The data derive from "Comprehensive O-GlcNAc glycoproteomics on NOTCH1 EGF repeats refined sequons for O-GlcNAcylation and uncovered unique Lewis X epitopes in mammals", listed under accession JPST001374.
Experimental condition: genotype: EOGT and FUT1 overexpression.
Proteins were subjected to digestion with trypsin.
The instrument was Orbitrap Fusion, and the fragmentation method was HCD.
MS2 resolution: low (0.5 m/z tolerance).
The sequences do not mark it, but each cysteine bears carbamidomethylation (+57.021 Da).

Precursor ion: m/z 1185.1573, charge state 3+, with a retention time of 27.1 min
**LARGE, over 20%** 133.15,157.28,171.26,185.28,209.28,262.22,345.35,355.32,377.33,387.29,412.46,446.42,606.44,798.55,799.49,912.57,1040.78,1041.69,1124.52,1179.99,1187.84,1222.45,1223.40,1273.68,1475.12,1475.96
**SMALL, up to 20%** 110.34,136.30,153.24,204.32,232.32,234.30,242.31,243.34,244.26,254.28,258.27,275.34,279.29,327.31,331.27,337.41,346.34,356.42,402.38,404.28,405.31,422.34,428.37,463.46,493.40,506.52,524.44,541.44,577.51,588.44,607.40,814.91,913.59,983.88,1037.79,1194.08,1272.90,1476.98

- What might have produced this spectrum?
  AICTCPSGYTGPACSQDVDECALGANPCEHAGK
Match probability: 0.99

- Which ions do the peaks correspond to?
  imm(H) at 110.34 | imm(Y) at 136.30 | a2 at 157.28 | b2 at 185.28 | y2 at 204.32 | y3-NH3 at 258.27 | y3 at 275.34 | b3-H2O at 327.31 | b3 at 345.35 | y4 at 412.46 | b4-H2O at 428.37 | b4 at 446.42 | y5-NH3 at 524.44 | y5 at 541.44 | y11++ at 577.51 | b5-H2O at 588.44 | b5 at 606.44 | b5 M+1 at 607.40 | y7 at 798.55 | y7 M+1 at 799.49 | y8 at 912.57 | y8 M+1 at 913.59 | y28+++ at 983.88 | y23++ at 1222.45 | y24++ at 1272.90

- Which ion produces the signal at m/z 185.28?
  Peak at m/z 185.28, assigned b2: the first 2 residues (AI), charge 1+.